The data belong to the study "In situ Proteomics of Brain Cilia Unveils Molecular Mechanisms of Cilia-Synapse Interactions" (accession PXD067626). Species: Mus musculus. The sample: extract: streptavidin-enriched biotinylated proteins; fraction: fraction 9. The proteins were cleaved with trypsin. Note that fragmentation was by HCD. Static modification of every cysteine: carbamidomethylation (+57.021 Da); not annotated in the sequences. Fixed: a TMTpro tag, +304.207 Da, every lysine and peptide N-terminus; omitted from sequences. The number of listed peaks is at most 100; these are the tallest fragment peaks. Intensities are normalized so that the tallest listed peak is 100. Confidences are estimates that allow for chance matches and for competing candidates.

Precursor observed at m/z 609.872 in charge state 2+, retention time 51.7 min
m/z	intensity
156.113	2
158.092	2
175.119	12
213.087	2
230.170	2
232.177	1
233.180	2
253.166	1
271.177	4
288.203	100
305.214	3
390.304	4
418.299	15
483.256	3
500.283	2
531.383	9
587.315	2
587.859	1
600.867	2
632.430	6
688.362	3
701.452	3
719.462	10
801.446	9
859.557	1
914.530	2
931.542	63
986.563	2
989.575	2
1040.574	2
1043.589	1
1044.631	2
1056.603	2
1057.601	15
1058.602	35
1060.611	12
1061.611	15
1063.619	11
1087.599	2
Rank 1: ILTSPDLR
Match confidence: 0.99
Mods: only the fixed ones
Theoretical neutral mass: 1217.7304 Da
Explained intensity: 70%
Backbone bonds with an ion: 6 of 7
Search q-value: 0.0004
Protein match: Aspartate aminotransferase, mitochondrial (Got2, P05202)
Location: 330-337
Species: Mus musculus
Observed mass: 1217.729 Da
Specificity: one end was not made by the enzyme
Assignments: y1-NH3 (158.092); y1 (175.119); int(PD) (213.087); y2-NH3 (271.177); y2 (288.203); cleaved tag (305.214); a1 (390.304); b1 (418.299); y4-NH3 (483.256); y4 (500.283); b2 (531.383); y5 (587.315); prec-H2O^2 (600.867); b3 (632.430); y6 (688.362); b4-H2O (701.452); b4 (719.462); y7 (801.446); b6 (931.542); b7 (1044.631)